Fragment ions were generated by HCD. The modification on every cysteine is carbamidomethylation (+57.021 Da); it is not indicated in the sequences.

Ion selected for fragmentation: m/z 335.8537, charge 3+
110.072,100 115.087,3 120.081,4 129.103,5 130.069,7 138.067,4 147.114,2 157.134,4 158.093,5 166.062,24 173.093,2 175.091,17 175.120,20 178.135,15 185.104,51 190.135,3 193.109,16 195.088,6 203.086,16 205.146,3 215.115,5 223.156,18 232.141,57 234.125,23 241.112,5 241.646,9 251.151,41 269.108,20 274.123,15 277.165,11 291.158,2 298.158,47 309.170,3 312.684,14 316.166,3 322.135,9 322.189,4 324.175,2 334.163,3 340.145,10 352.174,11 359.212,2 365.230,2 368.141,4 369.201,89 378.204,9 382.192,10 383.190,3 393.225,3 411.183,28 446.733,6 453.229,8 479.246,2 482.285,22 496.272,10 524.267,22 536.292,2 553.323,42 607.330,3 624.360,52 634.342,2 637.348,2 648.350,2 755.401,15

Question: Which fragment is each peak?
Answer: 110.072 [immonium H], 369.201 [y3+], 232.141 [y2+], 624.360 [y6+], 185.104 [y3++], 298.158 [y8+++], 553.323 [y5+], 251.151 [b2+], 411.183 [internal HMAA], 524.267 [b5+], 482.285 [y4+], 175.120 [y1+], 269.108 [internal HM], 223.156 [a2+], 175.091 [internal MA-CO], 203.086 [internal MA], 274.123 [internal MAA], 755.401 [y7+], 312.684 [y6++], 277.165 [y5++], 352.174 [y3-NH3+], 496.272 [a5+], 382.192 [b3+], 340.145 [internal HMA], 378.204 [y7++], 241.646 [y4++], 453.229 [b4+], 446.733 [y8++], 195.088 [internal HG], 215.115 [y2-NH3+], 241.112 [internal HM-CO], 158.093 [y1-NH3+], 322.189 [internal AIH], 607.330 [y6-NH3+], 393.225 [internal AAIH], 536.292 [y5-NH3+], 637.348 [b6+]

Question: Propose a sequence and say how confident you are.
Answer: LHMAAIHGR
P(correct): 0.99